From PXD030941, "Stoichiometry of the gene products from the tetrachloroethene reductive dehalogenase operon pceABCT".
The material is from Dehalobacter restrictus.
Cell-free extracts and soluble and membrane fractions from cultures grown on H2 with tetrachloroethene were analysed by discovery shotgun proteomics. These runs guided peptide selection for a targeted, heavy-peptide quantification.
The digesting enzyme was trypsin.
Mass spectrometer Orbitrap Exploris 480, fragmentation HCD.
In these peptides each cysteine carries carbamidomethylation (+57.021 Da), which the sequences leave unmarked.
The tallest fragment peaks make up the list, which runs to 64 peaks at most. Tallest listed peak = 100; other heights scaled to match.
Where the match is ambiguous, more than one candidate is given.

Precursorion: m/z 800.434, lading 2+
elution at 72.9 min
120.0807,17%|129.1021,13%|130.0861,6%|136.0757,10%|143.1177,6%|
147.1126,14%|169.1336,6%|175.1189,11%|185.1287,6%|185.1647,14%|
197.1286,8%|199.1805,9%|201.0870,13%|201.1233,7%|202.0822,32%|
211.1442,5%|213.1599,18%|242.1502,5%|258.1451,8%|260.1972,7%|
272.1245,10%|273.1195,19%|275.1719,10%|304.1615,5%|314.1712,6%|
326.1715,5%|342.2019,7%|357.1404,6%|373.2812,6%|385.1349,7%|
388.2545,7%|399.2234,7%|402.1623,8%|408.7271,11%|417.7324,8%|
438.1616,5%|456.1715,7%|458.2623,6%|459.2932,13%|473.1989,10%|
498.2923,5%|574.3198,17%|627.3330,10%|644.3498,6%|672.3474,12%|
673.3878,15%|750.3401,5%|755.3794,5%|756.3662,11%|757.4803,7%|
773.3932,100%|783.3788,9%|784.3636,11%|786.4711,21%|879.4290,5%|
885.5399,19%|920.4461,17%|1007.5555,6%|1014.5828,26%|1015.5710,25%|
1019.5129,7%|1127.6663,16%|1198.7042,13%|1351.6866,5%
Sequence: SNAEALEVIVDAIQK
Assignment confidence: 99%
Monoisotopic mass: 1598.8516 Da
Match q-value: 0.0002
Neutral mass: 1598.853 Da
Specificity: one end was not made by the enzyme
Matched peaks: b2 = 202.08, y9 = 1014.58, y7 = 786.47, y8 = 885.54, b3 = 273.12, y5 = 574.32, y10 = 1127.67, y6 = 673.39, y1 = 147.11, y4 = 459.29, y11 = 1198.70, y1-H2O = 129.10, int(AEA) = 272.12, b5 = 473.20, y2 = 275.17, y2-NH3 = 258.15, b4 = 402.16, int(IVDA) = 399.22, y3 = 388.25, b4-NH3 = 385.13, b5-NH3 = 456.17, int(LEV) = 342.20, int(EAL) = 314.17, y1-NH3 = 130.09